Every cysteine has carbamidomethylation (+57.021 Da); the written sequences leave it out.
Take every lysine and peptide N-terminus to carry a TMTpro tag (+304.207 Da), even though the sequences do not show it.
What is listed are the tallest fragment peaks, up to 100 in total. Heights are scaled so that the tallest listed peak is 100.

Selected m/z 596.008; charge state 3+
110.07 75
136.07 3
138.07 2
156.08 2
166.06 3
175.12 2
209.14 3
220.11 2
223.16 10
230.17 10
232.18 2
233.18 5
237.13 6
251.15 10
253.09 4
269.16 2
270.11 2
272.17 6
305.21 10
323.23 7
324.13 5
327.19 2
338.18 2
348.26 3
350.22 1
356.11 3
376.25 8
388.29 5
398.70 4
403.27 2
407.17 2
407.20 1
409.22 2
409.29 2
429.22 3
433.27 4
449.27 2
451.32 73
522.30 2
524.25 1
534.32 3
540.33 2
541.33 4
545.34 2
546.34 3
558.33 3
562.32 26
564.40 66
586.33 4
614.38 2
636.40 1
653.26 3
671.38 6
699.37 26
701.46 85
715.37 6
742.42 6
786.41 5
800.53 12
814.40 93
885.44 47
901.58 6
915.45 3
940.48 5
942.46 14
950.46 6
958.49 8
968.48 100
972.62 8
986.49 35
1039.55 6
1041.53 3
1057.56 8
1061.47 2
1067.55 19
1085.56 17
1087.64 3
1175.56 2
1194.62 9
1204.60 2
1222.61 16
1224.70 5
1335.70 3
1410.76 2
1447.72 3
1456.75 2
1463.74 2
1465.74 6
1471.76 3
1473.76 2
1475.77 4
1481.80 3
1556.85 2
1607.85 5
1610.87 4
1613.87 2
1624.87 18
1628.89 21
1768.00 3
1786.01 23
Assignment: AGEHDATVHLK
Estimated probability: 99%
PTMs: only the fixed ones | Chemical formula: C66[13C]14H130N18[15N]4O23 | Theoretical neutral mass: 1785.0030 Da | Organism: Python bivittatus | Measured neutral mass: 1785.002 Da | Order not shown by the fragments: none
Assigned peaks:
y1 451.32
y2 564.40
y3 701.46
y4 800.53
y5 901.58
y6 972.62
y7 1087.64
y8 1224.70
y10 1410.76
b1 376.25
b2 433.27
b3 562.32
b4 699.37
b5 814.40
b6 885.44
b7 986.49
b8 1085.56
b9 1222.61
b10 1335.70
b5-H2O 2+ 398.70
b7-H2O 968.48
b8-H2O 1067.55
b9-H2O 1204.60
a1 348.26
a3 534.32
a4 671.38
a5 786.41
a7 958.49
a8 1057.56
a9 1194.62
parent 1786.01
VH-CO internal 209.14
HL-CO internal 223.16
VH internal 237.13
HL internal 251.15
HD internal 253.09
GEH internal 324.13
TVH internal 338.18
VHL internal 350.22
ATVH internal 409.22
H immonium 110.07
whole tag 305.21

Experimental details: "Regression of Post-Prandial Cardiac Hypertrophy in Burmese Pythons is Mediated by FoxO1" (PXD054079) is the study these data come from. The sample originates from Python bivittatus. Digestion was done with trypsin. Instrument = Q Exactive HF-X. Note that fragments of known charge are reported as if singly charged.